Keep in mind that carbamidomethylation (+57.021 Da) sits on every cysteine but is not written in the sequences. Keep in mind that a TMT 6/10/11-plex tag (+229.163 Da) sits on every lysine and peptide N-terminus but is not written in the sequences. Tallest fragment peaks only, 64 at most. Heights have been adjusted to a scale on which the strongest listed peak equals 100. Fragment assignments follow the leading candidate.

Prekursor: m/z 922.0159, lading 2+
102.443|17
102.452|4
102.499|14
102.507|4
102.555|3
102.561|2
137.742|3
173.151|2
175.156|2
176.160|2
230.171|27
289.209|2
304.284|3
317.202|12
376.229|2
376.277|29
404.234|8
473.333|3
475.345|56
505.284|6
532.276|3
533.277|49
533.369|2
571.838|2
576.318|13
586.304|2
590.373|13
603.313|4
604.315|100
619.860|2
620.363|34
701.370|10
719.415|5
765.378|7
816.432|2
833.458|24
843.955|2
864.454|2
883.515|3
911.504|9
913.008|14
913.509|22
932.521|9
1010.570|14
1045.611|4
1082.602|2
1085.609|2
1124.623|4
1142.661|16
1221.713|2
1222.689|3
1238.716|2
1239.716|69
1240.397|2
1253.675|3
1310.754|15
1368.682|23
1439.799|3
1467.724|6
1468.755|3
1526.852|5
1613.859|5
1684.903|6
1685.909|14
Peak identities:
376.277 → y1+ +K
475.345 → y2+ +V
590.373 → y3+ +D
719.415 → y4+ +E
833.458 → y5+ +N
932.521 → y6+ +V
1045.611 → y7+ +L
1142.661 → y8+ +P
571.838 → y8++
1239.716 → y9+ +P
620.363 → y9++
1310.754 → y10+ +A
1439.799 → y11+ +E
317.202 → b1+ +S
404.234 → b2+ +S
533.277 → b3+ +E
604.315 → b4+ +A
701.370 → b5+ +P
911.504 → b7+ +PL
1010.570 → b8+ +V
1124.623 → b9+ +N
1368.682 → b11+ +ED
816.432 → y5-NH3+
1221.713 → y9-H2O+
1222.689 → y9-NH3+
586.304 → b4-H2O+
289.209 → a1+
505.284 → a3+
576.318 → a4+
883.515 → a7+
913.008 → precursor-H2O++
913.509 → precursor-NH3++
230.171 → tag ion
Plausible peptides:
1. SSEAPPLVNEDVK (confidence 0.99)
Elemental formula: C75[13C]8H137N17[15N]2O27 | Precursor error: +1.7 ppm | Matched intensity: 82% | Cleavages seen: 12 of 12 | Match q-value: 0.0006 | Neutral mass: 1842.017 Da | Termini: one end was not made by the enzyme | Order not shown by the fragments: none

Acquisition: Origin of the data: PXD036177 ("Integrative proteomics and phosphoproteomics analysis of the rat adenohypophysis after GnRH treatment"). The sample was obtained from Rattus norvegicus. Recorded for this sample: material: adenohypophysis; multiplexed conditions: negative control and GnRH (gonadorelin) treated. Digestion of the proteins employed trypsin. Measured on Q Exactive HF (HCD).